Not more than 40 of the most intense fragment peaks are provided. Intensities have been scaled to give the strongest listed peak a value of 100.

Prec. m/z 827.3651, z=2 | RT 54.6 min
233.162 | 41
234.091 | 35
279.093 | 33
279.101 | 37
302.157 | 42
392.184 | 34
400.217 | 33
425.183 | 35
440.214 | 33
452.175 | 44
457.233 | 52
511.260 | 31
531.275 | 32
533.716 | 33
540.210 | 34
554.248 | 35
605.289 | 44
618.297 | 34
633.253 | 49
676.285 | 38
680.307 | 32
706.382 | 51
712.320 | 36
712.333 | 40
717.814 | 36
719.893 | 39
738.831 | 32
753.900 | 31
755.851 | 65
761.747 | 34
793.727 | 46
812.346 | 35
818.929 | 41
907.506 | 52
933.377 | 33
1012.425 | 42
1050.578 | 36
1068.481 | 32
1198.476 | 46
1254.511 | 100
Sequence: DYLM(+15.99)STHFWGPVAN
Conf.: uncertain, 55%
Not ruled out: none
Marked peaks:
233.162 | 41 ?
234.091 | 35 ?
279.093 | 33 ?
279.101 | 37 b2
302.157 | 42 ?
392.184 | 34 b3
400.217 | 33 y4
425.183 | 35 ?
440.214 | 33 y5-17
452.175 | 44 ?
457.233 | 52 y5
511.260 | 31 ?
531.275 | 32 ?
533.716 | 33 ?
540.210 | 34 ?
554.248 | 35 ?
605.289 | 44 ?
618.297 | 34 ?
633.253 | 49 ?
676.285 | 38 b11^2+
680.307 | 32 ?
706.382 | 51 ?
712.320 | 36 ?
712.333 | 40 ?
717.814 | 36 ?
719.893 | 39 ?
738.831 | 32 ?
753.900 | 31 ?
755.851 | 65 ?
761.747 | 34 ?
793.727 | 46 ?
812.346 | 35 ?
818.929 | 41 ?
907.506 | 52 ?
933.377 | 33 ?
1012.425 | 42 ?
1050.578 | 36 ?
1068.481 | 32 ?
1198.476 | 46 ?
1254.511 | 100 b10

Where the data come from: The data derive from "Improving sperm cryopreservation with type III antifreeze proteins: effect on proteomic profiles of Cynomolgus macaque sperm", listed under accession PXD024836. Sample conditions: organism: Macaca fascicularis; material: sperm. Enzyme: trypsin. MS instrument: timsTOF Pro.